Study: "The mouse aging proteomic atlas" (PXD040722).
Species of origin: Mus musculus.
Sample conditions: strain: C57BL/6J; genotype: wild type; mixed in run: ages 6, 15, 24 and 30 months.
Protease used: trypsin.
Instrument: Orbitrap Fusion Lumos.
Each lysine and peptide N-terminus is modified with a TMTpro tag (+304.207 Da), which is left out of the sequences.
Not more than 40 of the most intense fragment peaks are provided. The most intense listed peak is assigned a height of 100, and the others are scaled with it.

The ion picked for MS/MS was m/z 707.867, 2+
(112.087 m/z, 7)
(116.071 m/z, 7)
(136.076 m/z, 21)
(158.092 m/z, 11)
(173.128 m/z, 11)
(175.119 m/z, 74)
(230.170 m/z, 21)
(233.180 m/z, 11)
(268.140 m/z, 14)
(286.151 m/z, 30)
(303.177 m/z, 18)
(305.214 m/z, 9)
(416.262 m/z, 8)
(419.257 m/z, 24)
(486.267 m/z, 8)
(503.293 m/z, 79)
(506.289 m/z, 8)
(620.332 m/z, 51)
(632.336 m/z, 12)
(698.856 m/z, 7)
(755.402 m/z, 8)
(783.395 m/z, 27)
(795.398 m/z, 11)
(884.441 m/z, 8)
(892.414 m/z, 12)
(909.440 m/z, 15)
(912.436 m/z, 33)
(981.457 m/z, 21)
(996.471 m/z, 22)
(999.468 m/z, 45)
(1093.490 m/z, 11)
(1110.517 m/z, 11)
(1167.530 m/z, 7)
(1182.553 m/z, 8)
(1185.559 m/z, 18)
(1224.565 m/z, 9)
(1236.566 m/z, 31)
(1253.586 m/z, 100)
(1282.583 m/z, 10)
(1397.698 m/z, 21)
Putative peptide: NSNYESIQR
Estimated confidence: 0.99
Not ruled out: none
Modified residues: only the fixed ones
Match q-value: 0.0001
Protein match: Protein phosphatase PTC7 homolog (Pptc7, Q6NVE9)
Position in protein: 249-257
Order taken from the database: none
Peak labels:
(112.087 m/z, 7) [imm(R-17)]
(116.071 m/z, 7) [unknown]
(136.076 m/z, 21) [imm(Y)]
(158.092 m/z, 11) [y1-17]
(173.128 m/z, 11) [unknown]
(175.119 m/z, 74) [y1]
(230.170 m/z, 21) [unknown]
(233.180 m/z, 11) [unknown]
(268.140 m/z, 14) [unknown]
(286.151 m/z, 30) [y2-17]
(303.177 m/z, 18) [y2]
(305.214 m/z, 9) [tag ion]
(416.262 m/z, 8) [y3]
(419.257 m/z, 24) [b1]
(486.267 m/z, 8) [y4-17]
(503.293 m/z, 79) [y4]
(506.289 m/z, 8) [b2]
(620.332 m/z, 51) [b3]
(632.336 m/z, 12) [y5]
(698.856 m/z, 7) [parent-18^2+]
(755.402 m/z, 8) [a4]
(783.395 m/z, 27) [b4]
(795.398 m/z, 11) [y6]
(884.441 m/z, 8) [a5]
(892.414 m/z, 12) [y7-17]
(909.440 m/z, 15) [y7]
(912.436 m/z, 33) [b5]
(981.457 m/z, 21) [b6-18]
(996.471 m/z, 22) [y8]
(999.468 m/z, 45) [b6]
(1093.490 m/z, 11) [unknown]
(1110.517 m/z, 11) [unknown]
(1167.530 m/z, 7) [unknown]
(1182.553 m/z, 8) [unknown]
(1185.559 m/z, 18) [unknown]
(1224.565 m/z, 9) [unknown]
(1236.566 m/z, 31) [unknown]
(1253.586 m/z, 100) [unknown]
(1282.583 m/z, 10) [unknown]
(1397.698 m/z, 21) [unknown]